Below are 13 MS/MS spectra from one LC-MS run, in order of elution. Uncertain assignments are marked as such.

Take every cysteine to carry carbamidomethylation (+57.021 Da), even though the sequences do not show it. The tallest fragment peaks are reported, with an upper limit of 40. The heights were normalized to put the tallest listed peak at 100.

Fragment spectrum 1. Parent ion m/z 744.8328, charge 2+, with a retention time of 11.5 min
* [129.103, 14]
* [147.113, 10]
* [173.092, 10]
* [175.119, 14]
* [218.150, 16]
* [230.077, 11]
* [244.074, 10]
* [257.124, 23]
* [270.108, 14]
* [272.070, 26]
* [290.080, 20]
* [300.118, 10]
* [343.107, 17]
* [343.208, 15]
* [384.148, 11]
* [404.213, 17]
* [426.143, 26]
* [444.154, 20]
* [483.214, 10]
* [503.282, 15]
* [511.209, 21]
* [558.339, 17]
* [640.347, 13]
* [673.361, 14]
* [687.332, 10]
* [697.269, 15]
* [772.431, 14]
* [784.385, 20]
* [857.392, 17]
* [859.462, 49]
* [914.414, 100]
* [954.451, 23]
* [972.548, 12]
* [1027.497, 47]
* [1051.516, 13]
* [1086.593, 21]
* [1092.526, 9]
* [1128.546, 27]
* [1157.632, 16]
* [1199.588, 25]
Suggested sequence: ECATLGGCHVGEAK - 0.99
Precursor mass error: +0.9 ppm
Marked peaks: 914.414 = y9; 1027.497 = y10; 1128.546 = y11; 272.070 = b2-H2O; 1199.588 = y12; 290.080 = b2; 444.154 = b4-H2O; 343.107 = b3-H2O; 857.392 = y8; 404.213 = y4; 218.150 = y2; 503.282 = y5; 129.103 = y1-H2O; 640.347 = y6; 147.113 = y1; 173.092 = int. AT

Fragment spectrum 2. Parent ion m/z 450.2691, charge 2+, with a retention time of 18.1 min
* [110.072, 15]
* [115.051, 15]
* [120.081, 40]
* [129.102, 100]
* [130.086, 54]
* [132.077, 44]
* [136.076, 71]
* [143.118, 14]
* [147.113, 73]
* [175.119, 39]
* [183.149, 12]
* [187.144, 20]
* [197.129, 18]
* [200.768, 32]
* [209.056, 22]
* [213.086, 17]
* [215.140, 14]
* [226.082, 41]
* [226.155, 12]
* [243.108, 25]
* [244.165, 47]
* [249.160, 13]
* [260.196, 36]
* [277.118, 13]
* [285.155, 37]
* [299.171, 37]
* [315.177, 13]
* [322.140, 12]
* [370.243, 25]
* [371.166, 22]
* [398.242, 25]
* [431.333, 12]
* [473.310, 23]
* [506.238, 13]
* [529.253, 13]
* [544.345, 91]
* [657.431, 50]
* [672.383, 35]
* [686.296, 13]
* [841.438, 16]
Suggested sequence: NQLANVIK - 0.99
Precursor mass error: +0.0 ppm
Marked peaks: 129.102 = y1-H2O; 544.345 = y5; 147.113 = y1; 130.086 = y1-NH3; 657.431 = y6; 226.082 = b2-NH3; 285.155 = int. ANV; 299.171 = int. LAN; 260.196 = y2; 243.108 = b2; 398.242 = int. LANV; 473.310 = y4

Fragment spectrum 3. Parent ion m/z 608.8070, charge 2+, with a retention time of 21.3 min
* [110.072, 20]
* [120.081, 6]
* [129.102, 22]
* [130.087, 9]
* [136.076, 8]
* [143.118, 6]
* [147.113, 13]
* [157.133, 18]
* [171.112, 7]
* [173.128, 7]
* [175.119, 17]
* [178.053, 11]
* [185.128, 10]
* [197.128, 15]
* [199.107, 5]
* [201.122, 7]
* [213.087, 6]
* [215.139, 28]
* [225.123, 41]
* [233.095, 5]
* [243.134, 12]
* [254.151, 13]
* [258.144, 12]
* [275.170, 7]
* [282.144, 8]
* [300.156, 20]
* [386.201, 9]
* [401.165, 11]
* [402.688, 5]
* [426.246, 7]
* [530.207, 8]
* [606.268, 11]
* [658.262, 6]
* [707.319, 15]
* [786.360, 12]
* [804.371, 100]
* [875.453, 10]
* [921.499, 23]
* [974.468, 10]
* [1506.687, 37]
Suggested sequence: ELGLPTSDEQK - 0.99
Precursor mass error: +0.9 ppm
Marked peaks: 804.371 = y7; 225.123 = b2-H2O; 215.139 = a2; 129.102 = y1-H2O; 300.156 = b3; 707.319 = y6; 147.113 = y1; 786.360 = y7-H2O; 243.134 = b2; 258.144 = y2-NH3; 401.165 = int. PTSD; 606.268 = y5; 974.468 = y9; 386.201 = y3-H2O; 130.087 = y1-NH3; 282.144 = b3-H2O; 530.207 = int. PTSDE; 275.170 = y2; 171.112 = int. LG; 658.262 = int. PTSDEQ; 143.118 = int. LG-CO; 199.107 = int. PT; 402.688 = y7++

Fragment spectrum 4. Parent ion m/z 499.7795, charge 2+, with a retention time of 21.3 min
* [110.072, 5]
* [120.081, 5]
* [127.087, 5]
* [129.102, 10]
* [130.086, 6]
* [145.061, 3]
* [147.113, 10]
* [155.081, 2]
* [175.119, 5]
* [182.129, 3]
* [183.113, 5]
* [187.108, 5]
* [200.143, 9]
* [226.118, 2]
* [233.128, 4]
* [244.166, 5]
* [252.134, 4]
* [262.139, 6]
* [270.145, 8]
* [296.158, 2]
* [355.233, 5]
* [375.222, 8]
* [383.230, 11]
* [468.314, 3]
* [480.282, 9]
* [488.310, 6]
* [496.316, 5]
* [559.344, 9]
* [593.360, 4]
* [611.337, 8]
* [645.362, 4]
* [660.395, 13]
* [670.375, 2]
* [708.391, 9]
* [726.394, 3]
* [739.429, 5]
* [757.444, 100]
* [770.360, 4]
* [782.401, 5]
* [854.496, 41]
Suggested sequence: SGPPTALLDK - 0.99
Precursor mass error: +0.0 ppm
Marked peaks: 757.444 = y7; 854.496 = y8; 660.395 = y6; 383.230 = int. PTAL; 147.113 = y1; 129.102 = y1-H2O; 559.344 = y5; 480.282 = int. PPTAL; 375.222 = y3; 270.145 = int. PTA; 611.337 = int. PTALLD; 130.086 = y1-NH3; 488.310 = y4; 262.139 = y2; 127.087 = int. GP-CO; 496.316 = int. PTALL; 739.429 = y7-H2O; 252.134 = int. GPP; 145.061 = b2; 155.081 = int. GP; 296.158 = int. PPT

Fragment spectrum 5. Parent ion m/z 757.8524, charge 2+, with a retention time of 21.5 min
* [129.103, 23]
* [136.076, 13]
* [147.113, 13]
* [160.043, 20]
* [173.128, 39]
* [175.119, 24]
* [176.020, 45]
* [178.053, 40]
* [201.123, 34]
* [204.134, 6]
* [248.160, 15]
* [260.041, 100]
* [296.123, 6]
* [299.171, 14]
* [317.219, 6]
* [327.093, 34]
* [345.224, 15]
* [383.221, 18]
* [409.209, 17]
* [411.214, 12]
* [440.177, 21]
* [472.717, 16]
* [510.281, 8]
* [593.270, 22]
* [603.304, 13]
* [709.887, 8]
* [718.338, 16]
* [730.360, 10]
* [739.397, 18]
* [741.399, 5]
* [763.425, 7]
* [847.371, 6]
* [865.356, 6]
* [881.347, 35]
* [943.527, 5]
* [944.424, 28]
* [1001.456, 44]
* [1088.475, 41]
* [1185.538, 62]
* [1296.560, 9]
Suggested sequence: SLEPSGPEDEEGIR - 0.99
Precursor mass error: +0.4 ppm
Marked peaks: 1185.538 = y11; 1001.456 = y9; 1088.475 = y10; 173.128 = a2; 201.123 = b2; 944.424 = y8; 175.119 = y1; 593.270 = y11++; 409.209 = b4-H2O; 718.338 = y6; 472.717 = y8++; 345.224 = y3; 603.304 = y5; 1296.560 = y12-H2O; 847.371 = y7

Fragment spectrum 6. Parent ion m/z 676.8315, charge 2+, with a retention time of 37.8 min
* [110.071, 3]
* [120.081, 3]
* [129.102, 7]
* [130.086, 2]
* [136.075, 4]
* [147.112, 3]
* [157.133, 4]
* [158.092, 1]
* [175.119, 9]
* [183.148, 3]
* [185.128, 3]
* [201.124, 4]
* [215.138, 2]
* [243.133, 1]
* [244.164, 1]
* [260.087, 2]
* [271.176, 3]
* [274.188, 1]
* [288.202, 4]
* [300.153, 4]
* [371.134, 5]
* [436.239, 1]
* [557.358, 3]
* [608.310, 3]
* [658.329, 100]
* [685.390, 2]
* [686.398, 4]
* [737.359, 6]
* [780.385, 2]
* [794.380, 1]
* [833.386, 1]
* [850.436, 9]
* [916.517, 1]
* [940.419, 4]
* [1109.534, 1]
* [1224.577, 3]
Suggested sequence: ALDICCLATTSK - 0.90
Precursor mass error: +0.6 ppm
Marked peaks: 129.102 = y1-H2O; 940.419 = y8; 157.133 = a2; 300.153 = b3; 147.112 = y1; 185.128 = b2; 130.086 = y1-NH3; 780.385 = y7; 436.239 = y4

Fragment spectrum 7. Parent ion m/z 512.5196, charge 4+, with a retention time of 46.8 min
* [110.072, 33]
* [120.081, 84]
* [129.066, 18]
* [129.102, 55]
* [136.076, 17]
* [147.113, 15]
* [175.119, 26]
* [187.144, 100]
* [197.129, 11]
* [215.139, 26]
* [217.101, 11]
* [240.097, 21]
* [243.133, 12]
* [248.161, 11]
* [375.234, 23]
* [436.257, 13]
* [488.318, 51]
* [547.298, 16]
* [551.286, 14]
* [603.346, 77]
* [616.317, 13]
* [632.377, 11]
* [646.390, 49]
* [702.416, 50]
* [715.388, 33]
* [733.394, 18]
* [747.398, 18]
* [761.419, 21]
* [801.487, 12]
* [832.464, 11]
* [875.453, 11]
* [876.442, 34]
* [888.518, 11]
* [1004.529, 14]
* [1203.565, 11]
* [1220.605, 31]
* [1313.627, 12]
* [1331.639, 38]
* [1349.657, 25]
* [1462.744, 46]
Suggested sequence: TIEQILETDKEDESLRK - 0.99
Precursor mass error: +0.6 ppm
Marked peaks: 187.144 = a2; 129.102 = y1-H2O; 1462.744 = y12; 1331.639 = y11-H2O; 876.442 = y7; 1220.605 = y10; 215.139 = b2; 1349.657 = y11; 747.398 = y6; 147.113 = y1; 551.286 = y9-H2O++; 1004.529 = y8; 197.129 = b2-H2O; 632.377 = y5; 1203.565 = y10-NH3

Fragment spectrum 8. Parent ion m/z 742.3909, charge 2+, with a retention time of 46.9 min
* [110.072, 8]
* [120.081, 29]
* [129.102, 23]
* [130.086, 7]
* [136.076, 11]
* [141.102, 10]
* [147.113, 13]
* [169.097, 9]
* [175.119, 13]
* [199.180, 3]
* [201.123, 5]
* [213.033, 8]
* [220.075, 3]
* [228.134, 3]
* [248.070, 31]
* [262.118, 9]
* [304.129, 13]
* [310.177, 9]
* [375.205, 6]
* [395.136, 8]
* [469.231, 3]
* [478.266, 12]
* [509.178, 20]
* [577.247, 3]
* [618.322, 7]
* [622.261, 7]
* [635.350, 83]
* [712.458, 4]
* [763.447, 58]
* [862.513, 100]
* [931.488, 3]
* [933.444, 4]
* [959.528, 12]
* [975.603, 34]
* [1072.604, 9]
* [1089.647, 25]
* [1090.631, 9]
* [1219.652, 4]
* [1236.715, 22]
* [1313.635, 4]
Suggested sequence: SCFNIVKPSLYR - 0.99
Precursor mass error: +1.3 ppm
Marked peaks: 862.513 = y7; 635.350 = y5; 763.447 = y6; 975.603 = y8; 248.070 = b2; 120.081 = Imm-F; 1089.647 = y9; 1236.715 = y10; 509.178 = b4; 175.119 = y1; 136.076 = Imm-Y; 262.118 = int. FN; 1072.604 = y9-NH3; 395.136 = b3; 622.261 = b5; 618.322 = y5-NH3; 375.205 = int. FNI; 201.123 = int. SL; 228.134 = int. NI; 220.075 = a2

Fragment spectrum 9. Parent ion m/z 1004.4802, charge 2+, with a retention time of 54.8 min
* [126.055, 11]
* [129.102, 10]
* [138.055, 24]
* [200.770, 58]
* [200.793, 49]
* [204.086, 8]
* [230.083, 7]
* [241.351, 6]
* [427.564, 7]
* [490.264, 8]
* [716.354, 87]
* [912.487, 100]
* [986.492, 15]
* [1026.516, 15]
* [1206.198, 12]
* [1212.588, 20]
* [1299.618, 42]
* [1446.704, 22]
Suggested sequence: SSTSAQFSWNPVPEESVR - 0.90
Precursor mass error: +6.2 ppm
Marked peaks: 912.487 = y8; 716.354 = y6; 1299.618 = y11; 1446.704 = y12; 1212.588 = y10; 1026.516 = y9; 490.264 = y4

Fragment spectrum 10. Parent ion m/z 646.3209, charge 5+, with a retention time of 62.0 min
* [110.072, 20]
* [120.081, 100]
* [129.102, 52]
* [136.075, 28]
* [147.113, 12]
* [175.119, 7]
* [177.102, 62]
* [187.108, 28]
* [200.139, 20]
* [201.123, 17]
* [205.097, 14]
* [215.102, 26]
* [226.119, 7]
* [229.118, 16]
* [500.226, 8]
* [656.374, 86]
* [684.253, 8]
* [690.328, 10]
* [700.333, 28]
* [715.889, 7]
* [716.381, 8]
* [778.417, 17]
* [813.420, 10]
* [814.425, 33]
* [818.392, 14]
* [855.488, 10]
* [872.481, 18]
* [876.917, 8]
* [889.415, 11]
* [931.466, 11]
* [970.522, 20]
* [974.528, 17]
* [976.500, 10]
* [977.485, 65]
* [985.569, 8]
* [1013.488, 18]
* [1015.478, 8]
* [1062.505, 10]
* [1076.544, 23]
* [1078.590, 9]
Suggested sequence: GFGFGHTPTLVSTDGDHAPSYIDAKPQVGQK - 0.60
Marked peaks: 120.081 = Imm-F; 656.374 = y6; 177.102 = a2; 129.102 = y1-H2O; 136.075 = Imm-Y; 187.108 = int. VS; 700.333 = b14-H2O++; 200.139 = int. AK; 110.072 = Imm-H; 970.522 = y9; 201.123 = int. ID-CO; 229.118 = int. ID; 205.097 = b2; 147.113 = y1; 855.488 = y8; 715.889 = y13++; 226.119 = int. PQ

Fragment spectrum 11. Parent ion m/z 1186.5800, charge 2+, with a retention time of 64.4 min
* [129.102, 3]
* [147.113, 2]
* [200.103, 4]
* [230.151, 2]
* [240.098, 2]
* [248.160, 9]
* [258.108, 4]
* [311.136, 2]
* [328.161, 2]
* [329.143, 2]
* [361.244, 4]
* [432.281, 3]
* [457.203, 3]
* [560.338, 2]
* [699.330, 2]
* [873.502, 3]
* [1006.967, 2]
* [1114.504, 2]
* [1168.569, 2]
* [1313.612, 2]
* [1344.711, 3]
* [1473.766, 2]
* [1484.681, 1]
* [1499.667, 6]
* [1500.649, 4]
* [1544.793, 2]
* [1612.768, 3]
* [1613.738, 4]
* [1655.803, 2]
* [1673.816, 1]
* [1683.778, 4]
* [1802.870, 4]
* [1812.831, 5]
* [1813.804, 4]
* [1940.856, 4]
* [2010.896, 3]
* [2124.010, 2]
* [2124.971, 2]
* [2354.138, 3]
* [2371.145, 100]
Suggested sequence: AQQELEEAEERADLAEQAITK - 0.99
Precursor mass error: -2.1 ppm
Marked peaks: 248.160 = y2; 1499.667 = b13; 1812.831 = b16; 200.103 = b2; 1683.778 = b15; 361.244 = y3; 1802.870 = y16; 457.203 = b4; 432.281 = y4; 873.502 = y8; 129.102 = y1-H2O; 1344.711 = y12; 147.113 = y1; 1544.793 = y14; 560.338 = y5; 328.161 = b3; 329.143 = int. AEQ; 699.330 = b6; 1655.803 = y15-H2O; 311.136 = b3-NH3; 1473.766 = y13; 230.151 = y2-H2O; 1673.816 = y15

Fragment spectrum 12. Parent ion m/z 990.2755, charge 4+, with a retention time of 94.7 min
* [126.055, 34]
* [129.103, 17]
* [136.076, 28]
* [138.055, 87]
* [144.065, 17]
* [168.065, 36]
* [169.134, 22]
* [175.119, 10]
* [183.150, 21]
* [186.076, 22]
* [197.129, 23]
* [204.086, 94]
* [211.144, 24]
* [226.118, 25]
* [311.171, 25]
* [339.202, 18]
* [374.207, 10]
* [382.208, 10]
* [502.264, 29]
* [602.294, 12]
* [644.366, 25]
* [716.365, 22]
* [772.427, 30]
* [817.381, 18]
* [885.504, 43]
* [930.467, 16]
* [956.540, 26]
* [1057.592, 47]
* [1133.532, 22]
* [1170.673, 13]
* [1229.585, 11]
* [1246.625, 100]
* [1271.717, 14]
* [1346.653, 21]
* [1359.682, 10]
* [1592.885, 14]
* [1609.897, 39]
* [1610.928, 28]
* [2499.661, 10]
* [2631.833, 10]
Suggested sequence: KTASSQLSQSDIPVNAGYPIYQPQLTLTALQIQQQK - 0.90
Precursor mass error: -3.0 ppm
Marked peaks: 1246.625 = b12; 1057.592 = y9; 885.504 = y7; 1609.897 = y14; 772.427 = y6; 502.264 = int. PIYQ; 136.076 = Imm-Y; 956.540 = y8; 644.366 = y5; 1133.532 = b11; 339.202 = int. PQL; 129.103 = y1-H2O; 1592.885 = y14-NH3; 1271.717 = y11; 1170.673 = y10; 1229.585 = b12-NH3; 382.208 = int. PVNA

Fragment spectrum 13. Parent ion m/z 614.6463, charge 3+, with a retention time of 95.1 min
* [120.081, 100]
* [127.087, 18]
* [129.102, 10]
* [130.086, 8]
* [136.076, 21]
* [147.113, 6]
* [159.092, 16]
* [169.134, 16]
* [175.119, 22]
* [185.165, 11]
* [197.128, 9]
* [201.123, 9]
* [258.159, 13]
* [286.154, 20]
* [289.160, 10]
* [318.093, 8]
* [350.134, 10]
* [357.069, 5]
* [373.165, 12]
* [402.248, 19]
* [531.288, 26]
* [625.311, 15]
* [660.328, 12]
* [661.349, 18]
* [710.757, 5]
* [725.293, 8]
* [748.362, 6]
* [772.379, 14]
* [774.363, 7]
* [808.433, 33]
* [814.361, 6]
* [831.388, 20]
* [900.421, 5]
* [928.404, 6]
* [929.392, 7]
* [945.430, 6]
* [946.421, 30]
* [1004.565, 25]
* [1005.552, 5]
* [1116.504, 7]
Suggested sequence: FYNGNEIPVFGLGTWK - 0.90
Precursor mass error: +1.2 ppm
Marked peaks: 120.081 = Imm-F; 808.433 = y7; 1004.565 = y9; 136.076 = Imm-Y; 159.092 = Imm-W; 129.102 = y1-H2O; 130.086 = y1-NH3; 725.293 = b6; 147.113 = y1

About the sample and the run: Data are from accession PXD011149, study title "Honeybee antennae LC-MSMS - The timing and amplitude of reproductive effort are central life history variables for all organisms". The sample was sourced from Apis mellifera. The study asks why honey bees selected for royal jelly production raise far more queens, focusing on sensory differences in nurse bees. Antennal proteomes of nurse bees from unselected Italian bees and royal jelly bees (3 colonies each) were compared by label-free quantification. Proteins were digested with trypsin. Mass spectrometer: Q Exactive.